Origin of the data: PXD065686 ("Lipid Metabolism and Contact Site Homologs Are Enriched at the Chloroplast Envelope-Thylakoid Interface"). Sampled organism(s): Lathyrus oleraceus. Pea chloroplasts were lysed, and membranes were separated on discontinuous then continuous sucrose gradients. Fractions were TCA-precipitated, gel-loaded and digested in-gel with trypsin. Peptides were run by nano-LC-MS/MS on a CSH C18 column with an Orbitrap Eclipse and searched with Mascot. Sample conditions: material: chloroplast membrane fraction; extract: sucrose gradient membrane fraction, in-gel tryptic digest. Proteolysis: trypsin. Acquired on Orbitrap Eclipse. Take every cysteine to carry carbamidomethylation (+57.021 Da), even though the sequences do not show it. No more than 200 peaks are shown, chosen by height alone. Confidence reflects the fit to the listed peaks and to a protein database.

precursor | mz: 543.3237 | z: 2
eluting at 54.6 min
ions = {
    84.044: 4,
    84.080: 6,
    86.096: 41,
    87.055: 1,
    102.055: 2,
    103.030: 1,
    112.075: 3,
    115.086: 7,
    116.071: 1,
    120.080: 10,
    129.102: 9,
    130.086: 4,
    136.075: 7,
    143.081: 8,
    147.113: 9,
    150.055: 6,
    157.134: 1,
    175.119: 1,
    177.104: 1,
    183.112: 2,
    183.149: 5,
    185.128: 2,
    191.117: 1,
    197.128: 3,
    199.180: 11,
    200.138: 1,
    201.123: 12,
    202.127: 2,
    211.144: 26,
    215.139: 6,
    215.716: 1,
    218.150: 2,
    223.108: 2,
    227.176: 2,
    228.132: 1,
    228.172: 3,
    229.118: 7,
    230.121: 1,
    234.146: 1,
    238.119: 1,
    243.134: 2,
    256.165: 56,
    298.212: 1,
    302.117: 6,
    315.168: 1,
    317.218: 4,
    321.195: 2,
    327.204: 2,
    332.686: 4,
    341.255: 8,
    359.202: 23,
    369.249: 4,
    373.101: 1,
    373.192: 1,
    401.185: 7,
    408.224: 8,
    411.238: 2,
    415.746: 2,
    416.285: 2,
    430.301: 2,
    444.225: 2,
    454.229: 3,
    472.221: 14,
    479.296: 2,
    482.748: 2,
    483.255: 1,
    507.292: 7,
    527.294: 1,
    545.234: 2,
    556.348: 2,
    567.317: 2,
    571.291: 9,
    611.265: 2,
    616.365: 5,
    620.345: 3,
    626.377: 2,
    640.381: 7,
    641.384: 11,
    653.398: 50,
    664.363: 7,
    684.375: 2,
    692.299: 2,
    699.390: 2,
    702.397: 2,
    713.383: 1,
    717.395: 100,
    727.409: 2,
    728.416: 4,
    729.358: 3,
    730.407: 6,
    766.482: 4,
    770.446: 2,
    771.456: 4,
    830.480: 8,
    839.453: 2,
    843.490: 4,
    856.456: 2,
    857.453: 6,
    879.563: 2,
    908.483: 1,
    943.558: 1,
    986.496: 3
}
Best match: AALIPGM[Oxidation]VAVK 99%
Modifications: oxidation on M7; Cleavages seen: 7 of 10; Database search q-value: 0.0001; Neutral mass: 1084.633 Da
Peak assignments: imm(K-NH3) 84.080; imm(L/I) 86.096; a2+ 115.086; y1-H2O+ 129.102; y1-NH3+ 130.086; b2+ 143.081; y1+ 147.113; internal AL-CO 157.134; internal IP-CO 183.149; internal AL 185.128; internal LI-CO 199.180; internal IP 211.144; internal LI 227.176; a3+ 228.172; b3+ 256.165; internal ALI 298.212; internal PGM[Oxidation] 302.117; y3+ 317.218; y7-CH4SO++ 327.204; a4+ 341.255; y7++ 359.202; b4+ 369.249; internal PGM[Oxidation]V 401.185; y8++ 415.746; y4+ 416.285; internal PGM[Oxidation]VA 472.221; y6-CH4SO+ 556.348; internal PGM[Oxidation]VAV 571.291; y6+ 620.345; y7-CH4SO+ 653.398; y7+ 717.395; y8-CH4SO+ 766.482; y8+ 830.480; y9-CH4SO+ 879.563; y9+ 943.558
Probable co-eluting peptide: ELLNGELVAK (2+, m/z 543.31): y2+ 218.150; b2+ 243.134; y4+ 430.301; y6+ 616.365; y7+ 730.407; y8+ 843.490